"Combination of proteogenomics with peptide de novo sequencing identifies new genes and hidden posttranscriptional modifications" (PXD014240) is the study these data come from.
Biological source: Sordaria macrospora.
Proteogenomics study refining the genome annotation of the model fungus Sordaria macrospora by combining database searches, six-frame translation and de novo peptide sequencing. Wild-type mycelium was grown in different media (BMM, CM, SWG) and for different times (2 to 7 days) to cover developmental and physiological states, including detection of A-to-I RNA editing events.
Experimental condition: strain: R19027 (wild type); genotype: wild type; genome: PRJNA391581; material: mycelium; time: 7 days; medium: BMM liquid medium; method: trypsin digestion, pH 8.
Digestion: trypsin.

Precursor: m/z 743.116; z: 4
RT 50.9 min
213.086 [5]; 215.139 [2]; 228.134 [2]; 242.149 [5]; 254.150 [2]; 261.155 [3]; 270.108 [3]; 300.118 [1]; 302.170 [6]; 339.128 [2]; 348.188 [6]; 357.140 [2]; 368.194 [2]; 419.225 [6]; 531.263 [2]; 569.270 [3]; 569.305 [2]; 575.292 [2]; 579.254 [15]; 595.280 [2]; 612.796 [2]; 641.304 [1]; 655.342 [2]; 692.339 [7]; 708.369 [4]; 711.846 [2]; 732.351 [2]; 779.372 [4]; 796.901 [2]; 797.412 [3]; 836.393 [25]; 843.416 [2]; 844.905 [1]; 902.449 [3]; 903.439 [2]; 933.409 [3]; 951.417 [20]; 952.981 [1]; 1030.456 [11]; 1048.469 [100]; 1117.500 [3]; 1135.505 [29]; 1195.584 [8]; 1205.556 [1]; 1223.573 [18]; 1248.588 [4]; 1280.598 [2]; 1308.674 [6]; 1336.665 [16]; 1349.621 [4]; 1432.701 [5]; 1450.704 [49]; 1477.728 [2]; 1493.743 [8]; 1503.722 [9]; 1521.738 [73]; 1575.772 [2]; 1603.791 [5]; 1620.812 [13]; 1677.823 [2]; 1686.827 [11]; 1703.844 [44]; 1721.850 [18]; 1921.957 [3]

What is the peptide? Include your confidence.
* LQTDHIGHTGYINAVTISPDGSLC[Carbamidomethyl]ASGGK - 0.99

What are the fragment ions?
213.086 -> int. PD, 215.139 -> int. TI, 228.134 -> int. IN, 242.149 -> b2, 261.155 -> y3, 270.108 -> int. PDG, 300.118 -> int. SPD, 302.170 -> int. TIS, 348.188 -> y4, 357.140 -> int. SPDG, 419.225 -> y5, 579.254 -> y6, 595.280 -> b5, 692.339 -> y7, 708.369 -> b6, 779.372 -> y8, 836.393 -> y9, 902.449 -> b8, 933.409 -> y10-H2O, 951.417 -> y10, 952.981 -> b18-NH3++, 1030.456 -> y11-H2O, 1048.469 -> y11, 1117.500 -> y12-H2O, 1135.505 -> y12, 1195.584 -> a11, 1205.556 -> b11-H2O, 1223.573 -> b11, 1248.588 -> y13, 1308.674 -> a12, 1336.665 -> b12, 1349.621 -> y14, 1432.701 -> b13-H2O, 1450.704 -> b13, 1493.743 -> a14, 1503.722 -> b14-H2O, 1521.738 -> b14, 1603.791 -> b15-NH3, 1620.812 -> b15, 1703.844 -> b16-H2O, 1721.850 -> b16, 1921.957 -> b18

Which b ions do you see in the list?
b2, b5, b6, b8, b11, b12, b13, b14, b15, b16 and b18.

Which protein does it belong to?
Guanine nucleotide-binding protein subunit beta-like protein (SMACR_07639, A0A8S9A073), residues 184 to 212.